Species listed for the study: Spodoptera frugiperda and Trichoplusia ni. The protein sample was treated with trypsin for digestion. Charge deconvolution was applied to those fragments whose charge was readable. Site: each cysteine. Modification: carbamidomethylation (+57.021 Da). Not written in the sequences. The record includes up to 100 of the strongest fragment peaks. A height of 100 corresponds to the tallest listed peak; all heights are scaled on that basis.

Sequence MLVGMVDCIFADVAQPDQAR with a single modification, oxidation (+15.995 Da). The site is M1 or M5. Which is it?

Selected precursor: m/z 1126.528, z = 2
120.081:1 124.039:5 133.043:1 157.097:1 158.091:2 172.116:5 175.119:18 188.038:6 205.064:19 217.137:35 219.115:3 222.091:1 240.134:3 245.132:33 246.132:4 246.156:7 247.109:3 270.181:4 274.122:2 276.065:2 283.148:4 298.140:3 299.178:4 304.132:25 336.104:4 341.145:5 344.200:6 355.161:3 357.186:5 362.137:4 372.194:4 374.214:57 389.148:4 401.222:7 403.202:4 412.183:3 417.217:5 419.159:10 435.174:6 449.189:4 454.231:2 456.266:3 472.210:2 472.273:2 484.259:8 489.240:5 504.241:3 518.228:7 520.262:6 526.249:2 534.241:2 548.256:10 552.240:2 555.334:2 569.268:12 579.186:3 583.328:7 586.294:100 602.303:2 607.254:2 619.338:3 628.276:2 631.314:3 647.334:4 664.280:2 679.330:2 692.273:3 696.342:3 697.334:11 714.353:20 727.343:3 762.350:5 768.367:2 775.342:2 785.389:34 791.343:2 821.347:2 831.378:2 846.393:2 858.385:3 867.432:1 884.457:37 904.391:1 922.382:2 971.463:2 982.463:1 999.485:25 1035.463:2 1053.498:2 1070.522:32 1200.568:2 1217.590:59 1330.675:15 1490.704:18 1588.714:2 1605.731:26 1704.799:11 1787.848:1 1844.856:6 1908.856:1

b2 at 245.132, b3 at 344.200 and b4 at 401.222 can be matched with the modification on M5, but not with it on M1. Site assignment: M5 (MLVGM(+15.99)VDCIFADVAQPDQAR).

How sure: almost certain, 99%
Fragment ions:
586.294,y5
1217.590,y11
374.214,y3
884.457,y8
217.137,a2
785.389,y7
245.132,b2
1070.522,y10
1605.731,y14
304.132,int(VGM(+15.99))
999.485,y9
714.353,y6
205.064,int(GM(+15.99))
175.119,y1
1490.704,y13
1330.675,y12
569.268,y5-17
1704.799,y15
419.159,int(GM(+15.99)VD)
548.256,b5
484.259,b5-64
246.156,y2
401.222,b4
583.328,b6-64
1844.856,y17-64
520.262,a5
344.200,b3
762.350,b7
357.186,y3-17
489.240,y4
341.145,int(QPD)
417.217,int(LVGM(+15.99))
362.137,int(M(+15.99)VD)
403.202,int(VGM(+15.99)V)
389.148,int(DCI)
270.181,int(LVG)
858.385,b8-64
696.342,y6-18
412.183,int(AQPD)
247.109,int(M(+15.99)V)
219.115,int(M(+15.99)V-28)
276.065,int(DC)
274.122,int(CI)
1588.714,y14-17
971.463,b9-64
922.382,b8
472.210,y4-17
158.091,y1-17
1200.568,y11-17
1053.498,y10-17
768.367,y7-17
1035.463,b9
982.463,y9-17
133.043,immonium C(cam)
1908.856,y17
120.081,immonium F
867.432,y8-17
1787.848,y16-64
157.097,int(VG)